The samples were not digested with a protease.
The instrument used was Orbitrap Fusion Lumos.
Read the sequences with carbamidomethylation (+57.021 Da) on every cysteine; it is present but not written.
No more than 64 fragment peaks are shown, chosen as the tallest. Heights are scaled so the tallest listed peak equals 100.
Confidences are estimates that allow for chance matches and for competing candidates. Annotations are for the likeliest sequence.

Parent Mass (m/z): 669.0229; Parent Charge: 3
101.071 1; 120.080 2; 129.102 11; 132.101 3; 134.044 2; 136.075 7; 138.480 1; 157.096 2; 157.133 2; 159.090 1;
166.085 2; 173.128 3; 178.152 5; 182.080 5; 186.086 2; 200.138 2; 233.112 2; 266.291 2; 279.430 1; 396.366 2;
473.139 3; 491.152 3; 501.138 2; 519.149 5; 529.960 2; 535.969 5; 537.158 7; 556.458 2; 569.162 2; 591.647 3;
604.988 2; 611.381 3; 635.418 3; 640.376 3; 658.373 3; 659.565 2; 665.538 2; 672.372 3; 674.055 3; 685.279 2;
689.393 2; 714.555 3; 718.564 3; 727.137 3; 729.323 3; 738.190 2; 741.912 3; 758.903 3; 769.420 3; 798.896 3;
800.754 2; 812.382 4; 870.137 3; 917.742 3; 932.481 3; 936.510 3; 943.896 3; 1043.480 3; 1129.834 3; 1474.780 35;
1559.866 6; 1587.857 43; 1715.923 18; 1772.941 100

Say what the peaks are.
* 134.04 = y1
* 233.11 = y2
* 200.14 = b2
* 689.39 = b6
* 932.48 = b9
* 672.37 = b13++
* 1474.78 = b14
* 1587.86 = b15
* 1715.92 = b16
* 1772.94 = b17
* 936.51 = b18++
* 1559.87 = a15
* 129.10 = int. GV-CO
* 157.10 = int. GV
* 186.09 = int. QG
* 101.07 = imm. Q
* 120.08 = imm. F

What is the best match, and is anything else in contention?
* AKDVKFGADARALMLQGVD, 99%

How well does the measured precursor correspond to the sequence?
Error in ppm: +0.3 (calculated m/z 669.0227).

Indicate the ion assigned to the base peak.
Identity of m/z 1772.941: b17 - the first 17 residues (AKDVKFGADARALMLQG), charge 1+.